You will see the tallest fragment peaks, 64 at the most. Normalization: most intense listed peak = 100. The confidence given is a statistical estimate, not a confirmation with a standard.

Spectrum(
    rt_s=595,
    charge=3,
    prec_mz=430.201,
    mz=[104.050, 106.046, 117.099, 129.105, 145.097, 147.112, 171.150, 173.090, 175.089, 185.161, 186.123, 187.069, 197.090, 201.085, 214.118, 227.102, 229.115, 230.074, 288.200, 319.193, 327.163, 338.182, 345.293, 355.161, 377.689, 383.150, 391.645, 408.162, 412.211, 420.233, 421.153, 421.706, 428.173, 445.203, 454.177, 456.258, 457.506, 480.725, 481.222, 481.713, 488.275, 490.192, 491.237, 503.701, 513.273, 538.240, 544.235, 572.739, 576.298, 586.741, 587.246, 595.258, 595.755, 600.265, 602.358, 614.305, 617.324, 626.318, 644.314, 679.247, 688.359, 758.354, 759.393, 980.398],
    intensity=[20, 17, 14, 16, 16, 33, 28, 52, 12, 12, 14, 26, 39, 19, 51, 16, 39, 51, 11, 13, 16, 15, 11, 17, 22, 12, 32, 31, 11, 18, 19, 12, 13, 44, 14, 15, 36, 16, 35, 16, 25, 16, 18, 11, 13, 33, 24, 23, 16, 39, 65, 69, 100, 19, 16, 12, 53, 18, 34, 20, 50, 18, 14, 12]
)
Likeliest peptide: VNDAMNMGHTAK (0.90)
Chemical formula: C51H85N17O18S2
Calculated monoisotopic mass: 1287.5700 Da
Matched intensity: 36%
Protein match: Ubiquinone biosynthesis protein COQ9, mitochondrial (COQ9, O75208)
Location: 277-288
Labelled peaks: 147.112 = y1, 319.193 = y3, 456.258 = y4, 513.273 = y5, 644.314 = y6, 758.354 = y7, 445.203 = y8^2, 480.725 = y9^2, 538.240 = y10^2, 595.258 = y11^2, 214.118 = b2, 626.318 = y6-H2O, 586.741 = y11-NH3^2, 197.090 = b2-NH3, 383.150 = b4-NH3, 186.123 = a2, 104.050 = imm(M), 595.755 = y11^2 iso1

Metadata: Taxonomy: Homo sapiens. Proteomic effects of CRISPR/Cas9-mediated POR knockdown in the human hepatic cell line HepaRG were studied. Two independent POR knockdown lines were compared with a vector control line using label-free LC-MS/MS, with three biological replicates each. Sample conditions: strain: HepaRG; material: differentiated HepaRG cells. enzyme=trypsin. Measurements were performed with 6550 iFunnel Q-TOF LC/MS as the instrument.